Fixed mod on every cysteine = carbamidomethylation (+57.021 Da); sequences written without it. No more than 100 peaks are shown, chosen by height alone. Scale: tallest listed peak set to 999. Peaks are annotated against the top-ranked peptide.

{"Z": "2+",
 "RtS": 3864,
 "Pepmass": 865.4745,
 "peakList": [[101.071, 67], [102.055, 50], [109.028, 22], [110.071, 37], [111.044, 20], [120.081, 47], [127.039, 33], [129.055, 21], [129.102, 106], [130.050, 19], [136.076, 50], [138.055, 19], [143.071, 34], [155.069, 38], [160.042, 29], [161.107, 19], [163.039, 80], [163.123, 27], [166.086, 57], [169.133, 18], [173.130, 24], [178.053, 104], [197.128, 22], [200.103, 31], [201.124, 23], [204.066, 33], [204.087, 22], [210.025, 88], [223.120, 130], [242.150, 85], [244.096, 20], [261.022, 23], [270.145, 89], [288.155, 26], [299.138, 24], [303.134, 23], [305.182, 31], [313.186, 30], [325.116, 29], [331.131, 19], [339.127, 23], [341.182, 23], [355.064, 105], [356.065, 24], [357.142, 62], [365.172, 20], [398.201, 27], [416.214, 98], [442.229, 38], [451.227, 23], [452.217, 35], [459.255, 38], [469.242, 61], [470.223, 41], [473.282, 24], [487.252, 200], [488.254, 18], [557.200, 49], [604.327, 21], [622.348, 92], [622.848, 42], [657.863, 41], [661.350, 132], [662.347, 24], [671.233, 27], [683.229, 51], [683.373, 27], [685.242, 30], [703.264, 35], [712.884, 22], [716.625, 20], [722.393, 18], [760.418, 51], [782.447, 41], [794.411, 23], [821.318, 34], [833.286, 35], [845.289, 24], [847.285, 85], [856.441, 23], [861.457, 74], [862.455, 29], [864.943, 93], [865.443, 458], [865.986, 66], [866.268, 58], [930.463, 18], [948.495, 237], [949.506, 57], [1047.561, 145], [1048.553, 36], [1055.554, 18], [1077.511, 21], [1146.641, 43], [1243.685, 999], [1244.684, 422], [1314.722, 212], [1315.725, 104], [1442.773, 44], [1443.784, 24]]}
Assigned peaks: 1243.685: y12, 1244.684: y12 isotope, 948.495: y9, 1314.722: y13, 487.252: b5, 1047.561: y10, 661.350: y6, 1315.725: y13 isotope, 416.214: b4, 622.348: y12++, 270.145: b3-H2O, 242.150: int LQ, 861.457: y8, 101.071: imm. Q, 469.242: b5-H2O, 949.506: y9 isotope, 760.418: y7, 1442.773: y14, 1146.641: y11, 622.848: y12++ isotope, 657.863: y13++, 470.223: b5-NH3, 782.447: b8, 459.255: a5, 200.103: int QA, 313.186: int LQA, 862.455: y8 isotope, 398.201: b4-H2O, 683.373: b7, 288.155: b3, 1443.784: y14 isotope, 662.347: y6 isotope, 473.282: y4, 173.130: int SL-CO, 201.124: int SL, 712.884: y14-H2O++, 197.128: int PV, 604.327: y5, 488.254: b5 isotope, 169.133: int PV-CO
What it could be:
1. SSLQAPVVSTVGMQRLG: 0.90
Modifications: none
Elemental formula: C73H128N22O24S
Mass error: +8.8 ppm
Share of listed intensity explained: 57%
Organism: Homo sapiens
Precursor neutral mass: 1728.934 Da
Order not fixed by the main ion series: S1-L3, Q14-G17

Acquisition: Source organism: Homo sapiens. Human ileum-derived organoids with doxycycline-inducible NEUROG3 were differentiated into enteroendocrine cells to study prohormone processing. CRISPR-Cas9 knockouts of hormone-processing proteases (PCSK1, PCSK2, PCSK1/PCSK2, CPE, CPB1 and others) were compared with parental and wild-type sibling clones by peptidomics of intracellular lysates and stimulated secretomes, in technical triplicates. Sample details: genotype: CPE knockout. Digestion protocol: none (no protease). Data acquired on Orbitrap Exploris 480.